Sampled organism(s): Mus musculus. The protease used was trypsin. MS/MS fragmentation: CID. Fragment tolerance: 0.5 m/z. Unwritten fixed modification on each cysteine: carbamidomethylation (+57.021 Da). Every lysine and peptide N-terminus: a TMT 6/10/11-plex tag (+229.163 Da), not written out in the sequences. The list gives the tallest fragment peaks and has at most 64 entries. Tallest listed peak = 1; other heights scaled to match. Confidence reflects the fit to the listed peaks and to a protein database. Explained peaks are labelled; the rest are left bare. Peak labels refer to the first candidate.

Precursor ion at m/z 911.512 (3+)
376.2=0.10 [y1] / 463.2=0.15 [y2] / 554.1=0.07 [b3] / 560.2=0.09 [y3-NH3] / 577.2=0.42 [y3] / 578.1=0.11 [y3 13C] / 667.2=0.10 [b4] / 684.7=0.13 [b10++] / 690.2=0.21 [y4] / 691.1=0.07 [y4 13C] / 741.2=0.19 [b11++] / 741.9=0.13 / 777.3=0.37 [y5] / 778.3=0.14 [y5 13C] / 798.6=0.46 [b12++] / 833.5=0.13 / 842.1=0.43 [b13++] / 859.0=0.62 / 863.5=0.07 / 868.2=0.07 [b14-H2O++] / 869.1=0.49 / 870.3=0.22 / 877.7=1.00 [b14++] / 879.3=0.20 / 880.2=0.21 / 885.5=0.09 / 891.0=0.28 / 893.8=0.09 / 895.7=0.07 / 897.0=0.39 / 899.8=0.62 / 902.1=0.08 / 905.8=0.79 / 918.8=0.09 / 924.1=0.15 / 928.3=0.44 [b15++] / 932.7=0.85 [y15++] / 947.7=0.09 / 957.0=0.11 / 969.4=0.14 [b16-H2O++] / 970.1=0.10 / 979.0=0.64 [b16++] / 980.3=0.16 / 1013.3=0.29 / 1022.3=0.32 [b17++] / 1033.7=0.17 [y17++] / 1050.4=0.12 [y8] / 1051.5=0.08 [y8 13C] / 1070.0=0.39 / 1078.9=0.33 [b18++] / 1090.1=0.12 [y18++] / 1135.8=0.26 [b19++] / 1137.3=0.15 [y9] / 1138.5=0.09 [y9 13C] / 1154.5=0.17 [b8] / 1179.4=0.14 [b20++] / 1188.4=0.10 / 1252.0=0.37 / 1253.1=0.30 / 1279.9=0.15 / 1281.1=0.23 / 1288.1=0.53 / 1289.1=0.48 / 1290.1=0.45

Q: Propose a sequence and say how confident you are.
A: PVQLSDRETLLNSATTSLNSK - 0.99

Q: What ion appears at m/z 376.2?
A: m/z 376.2 is due to y1, that is, the last residue (K), charge 1+.

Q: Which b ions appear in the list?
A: b3, b4, b8, b10, b11, b12, b13, b14, b15, b16, b17, b18, b19 and b20.